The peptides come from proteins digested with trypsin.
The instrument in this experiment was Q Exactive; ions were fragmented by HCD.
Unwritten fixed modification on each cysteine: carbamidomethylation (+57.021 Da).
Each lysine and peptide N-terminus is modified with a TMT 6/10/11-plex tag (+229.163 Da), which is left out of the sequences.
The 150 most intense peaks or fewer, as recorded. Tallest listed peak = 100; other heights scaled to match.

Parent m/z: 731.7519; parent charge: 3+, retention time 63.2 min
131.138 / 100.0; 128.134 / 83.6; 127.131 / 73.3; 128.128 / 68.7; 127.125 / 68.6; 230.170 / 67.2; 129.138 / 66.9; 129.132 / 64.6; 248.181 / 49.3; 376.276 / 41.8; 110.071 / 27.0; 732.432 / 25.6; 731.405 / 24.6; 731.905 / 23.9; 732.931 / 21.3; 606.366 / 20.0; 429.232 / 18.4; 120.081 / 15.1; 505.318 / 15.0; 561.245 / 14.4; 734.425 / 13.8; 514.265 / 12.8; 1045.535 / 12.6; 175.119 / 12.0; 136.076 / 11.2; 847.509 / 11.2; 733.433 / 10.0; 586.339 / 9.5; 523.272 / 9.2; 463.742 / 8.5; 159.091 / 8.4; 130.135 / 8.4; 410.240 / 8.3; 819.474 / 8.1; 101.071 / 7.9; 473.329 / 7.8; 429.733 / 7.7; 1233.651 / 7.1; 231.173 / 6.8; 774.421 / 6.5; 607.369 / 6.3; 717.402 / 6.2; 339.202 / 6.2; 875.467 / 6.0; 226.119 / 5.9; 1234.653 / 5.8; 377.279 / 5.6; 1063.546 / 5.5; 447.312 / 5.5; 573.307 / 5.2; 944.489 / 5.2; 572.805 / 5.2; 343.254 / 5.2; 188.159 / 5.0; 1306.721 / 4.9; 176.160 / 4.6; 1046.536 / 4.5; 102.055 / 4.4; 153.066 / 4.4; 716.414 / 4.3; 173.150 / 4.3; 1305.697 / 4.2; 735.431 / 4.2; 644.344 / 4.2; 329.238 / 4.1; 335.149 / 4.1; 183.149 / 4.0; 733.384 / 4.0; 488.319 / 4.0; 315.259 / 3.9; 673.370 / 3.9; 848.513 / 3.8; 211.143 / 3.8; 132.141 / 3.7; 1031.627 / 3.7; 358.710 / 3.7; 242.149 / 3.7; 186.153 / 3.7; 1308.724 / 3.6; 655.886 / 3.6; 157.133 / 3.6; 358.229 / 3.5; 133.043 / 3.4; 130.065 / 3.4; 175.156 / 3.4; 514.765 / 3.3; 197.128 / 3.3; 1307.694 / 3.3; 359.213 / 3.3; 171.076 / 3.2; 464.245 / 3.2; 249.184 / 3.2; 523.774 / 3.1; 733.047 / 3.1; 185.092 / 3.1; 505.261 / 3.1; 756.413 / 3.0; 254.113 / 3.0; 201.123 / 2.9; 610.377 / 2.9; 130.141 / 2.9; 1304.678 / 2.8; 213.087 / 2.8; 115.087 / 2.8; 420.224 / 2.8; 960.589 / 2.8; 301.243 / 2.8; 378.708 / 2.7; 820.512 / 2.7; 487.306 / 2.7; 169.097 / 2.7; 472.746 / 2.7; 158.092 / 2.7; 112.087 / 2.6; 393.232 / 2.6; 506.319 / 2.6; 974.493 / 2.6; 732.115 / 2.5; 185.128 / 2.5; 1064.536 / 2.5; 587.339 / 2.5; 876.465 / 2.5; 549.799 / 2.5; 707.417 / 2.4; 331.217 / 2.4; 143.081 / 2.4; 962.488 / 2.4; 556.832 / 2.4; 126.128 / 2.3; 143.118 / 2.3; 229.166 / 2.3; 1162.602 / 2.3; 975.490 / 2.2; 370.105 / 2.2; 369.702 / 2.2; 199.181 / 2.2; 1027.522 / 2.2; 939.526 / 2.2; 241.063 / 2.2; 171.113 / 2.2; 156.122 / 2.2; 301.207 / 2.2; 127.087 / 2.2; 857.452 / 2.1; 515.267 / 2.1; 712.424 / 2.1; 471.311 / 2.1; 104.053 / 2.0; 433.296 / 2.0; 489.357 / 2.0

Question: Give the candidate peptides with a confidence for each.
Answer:
- QLDSTTSTVAILQTEK (firm)

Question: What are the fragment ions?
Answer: 376.28 [y1+], 505.32 [y2+], 606.37 [y3+], 734.43 [y4+], 847.51 [y5+], 960.59 [y6+], 1031.63 [y7+], 358.23 [b1+], 471.31 [b2+], 586.34 [b3+], 673.37 [b4+], 774.42 [b5+], 875.47 [b6+], 1063.55 [b8+], 1233.65 [b10+], 487.31 [y2-H2O+], 716.41 [y4-H2O+], 717.40 [y4-NH3+], 358.71 [y4-H2O++], 756.41 [b5-H2O+], 857.45 [b6-H2O+], 944.49 [b7-H2O+], 1045.54 [b8-H2O+], 101.07 [imm(Q)], 102.06 [imm(E)], 230.17 [cleaved tag], 126.13 [reporter], 127.13 [reporter], 127.13 [reporter], 128.13 [reporter], 128.13 [reporter], 129.13 [reporter], 129.14 [reporter], 130.14 [reporter], 130.14 [reporter], 131.14 [reporter], 132.14 [reporter isotope], 231.17 [cleaved tag isotope], 359.21 [y4-H2O++ isotope], 377.28 [y1+ isotope], 506.32 [y2+ isotope], 587.34 [b3+ isotope], 607.37 [y3+ isotope], 735.43 [y4+ isotope], 848.51 [y5+ isotope], 876.47 [b6+ isotope], 1046.54 [b8-H2O+ isotope], 1234.65 [b10+ isotope]

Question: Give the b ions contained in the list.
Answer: b1, b2, b3, b4, b5, b6, b8 and b10.